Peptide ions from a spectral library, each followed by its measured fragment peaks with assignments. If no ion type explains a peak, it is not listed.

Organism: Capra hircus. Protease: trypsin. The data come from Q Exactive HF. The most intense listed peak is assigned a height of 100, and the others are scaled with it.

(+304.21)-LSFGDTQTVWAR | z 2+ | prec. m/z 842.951
101.072 [7.42%] (Q immonium)
112.087 [9.20%] (R-NH3 immonium)
158.093 [13.04%] (y1-NH3)
159.090 [27.23%] (W immonium)
175.119 [63.63%] (y1)
230.114 [10.54%] (int TQ)
246.158 [13.39%] (y2)
390.298 [17.30%] (a1)
415.209 [17.13%] (y3-NH3)
418.293 [63.63%] (b1)
432.238 [16.84%] (y3)
487.315 [15.37%] (b2-H2O)
505.325 [21.75%] (b2)
531.303 [12.81%] (y4)
760.420 [8.78%] (y6)
824.448 [13.29%] (b5)
861.461 [100.00%] (y7)
925.491 [7.73%] (b6)
1033.509 [33.22%] (y9)
1053.547 [9.38%] (b7)
1136.595 [8.72%] (b8-H2O)
1180.581 [20.09%] (y10)
1249.615 [8.66%] (y11-H2O)
1267.606 [81.88%] (y11)
Match probability: 99%

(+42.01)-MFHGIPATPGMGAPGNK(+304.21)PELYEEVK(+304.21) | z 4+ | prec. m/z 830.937
104.053 [20.14%] (M immonium)
110.071 [38.87%] (H immonium)
127.087 [10.19%] (int PG-CO)
136.076 [13.37%] (Y immonium)
155.082 [41.04%] (int PG)
169.098 [5.44%] (int PA)
195.088 [10.02%] (int HG)
199.108 [5.91%] (int TP)
227.103 [18.15%] (int PE)
269.126 [6.60%] (int PGN)
283.141 [5.33%] (int GAPG)
286.123 [7.47%] (int PGM)
308.171 [10.07%] (int HGI)
340.189 [12.24%] (int PEL)
342.157 [7.81%] (int FHG)
343.146 [12.87%] (int PGMG)
414.181 [6.01%] (int PGMGA)
430.193 [7.51%] (a3)
451.314 [41.06%] (y1)
458.187 [24.96%] (b3)
515.208 [100.00%] (b4)
550.382 [16.33%] (y2)
600.298 [25.17%] (a5)
628.292 [86.67%] (b5)
679.427 [10.50%] (y3)
796.384 [14.88%] (b7)
808.470 [10.66%] (y4)
879.411 [17.19%] (b8-H2O)
897.433 [12.99%] (b8)
971.537 [9.47%] (y5)
1006.066 [12.44%] (y12 2+)
1006.567 [24.19%] (y12 2+ isotope)
1051.506 [11.69%] (b10)
1310.716 [13.60%] (y8)
Match probability: 99%